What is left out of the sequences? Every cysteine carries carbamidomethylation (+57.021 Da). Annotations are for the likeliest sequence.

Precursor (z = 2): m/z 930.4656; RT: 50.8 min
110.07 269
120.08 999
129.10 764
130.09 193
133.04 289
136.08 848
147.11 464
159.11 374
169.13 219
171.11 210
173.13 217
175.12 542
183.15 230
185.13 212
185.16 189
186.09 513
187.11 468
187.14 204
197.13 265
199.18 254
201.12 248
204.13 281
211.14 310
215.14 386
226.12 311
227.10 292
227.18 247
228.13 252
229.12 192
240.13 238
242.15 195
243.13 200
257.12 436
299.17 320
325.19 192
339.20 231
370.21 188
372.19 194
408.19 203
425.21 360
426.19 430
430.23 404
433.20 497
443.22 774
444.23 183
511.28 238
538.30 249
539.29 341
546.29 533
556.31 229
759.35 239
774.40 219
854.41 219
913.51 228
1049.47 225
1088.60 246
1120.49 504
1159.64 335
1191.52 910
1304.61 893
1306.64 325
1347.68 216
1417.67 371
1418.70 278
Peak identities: y1 +K = 147.11; y2 +G = 204.13; y4 +NN[Deamidated] = 433.20; y5 +L = 546.29; y7 +EV = 774.40; y9 +CD = 1049.47; y10 +A = 1120.49; y11 +A = 1191.52; y12 +I = 1304.61; b2 +SV = 187.11; b4 +AN = 372.19; b5 +A = 443.22; b6 +I = 556.31; y1-H2O = 129.10; y1-NH3 = 130.09; b3-H2O = 240.13; b5-H2O = 425.21; b5-NH3 = 426.19; b6-H2O = 538.30; b6-NH3 = 539.29; a2 = 159.11; internal-ANA = 257.12; internal-NAI = 299.17; internal-ANAI = 370.21; imm(C(cam)) = 133.04
Candidate: SVANAIIAACDEVLNN[Deamidated]GK, fairly confident, 90%; SVANAIIAACDEVLN[Deamidated]NGK, doubtful, 5%
Same sequence; the site is what is uncertain.
PTMs: deamidation on N16
Calculated monoisotopic mass: 1858.9095 Da
Precursor error: +3.9 ppm
Bonds covered: 12 of 17

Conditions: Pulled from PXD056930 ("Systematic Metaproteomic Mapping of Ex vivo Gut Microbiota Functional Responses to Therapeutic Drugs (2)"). Experimental condition: organism: human gut metagenome; material: feces (ex vivo cultured gut microbiota). Digestion of the proteins employed trypsin. MS2 spectra: HCD, acquired on Orbitrap Exploris 480.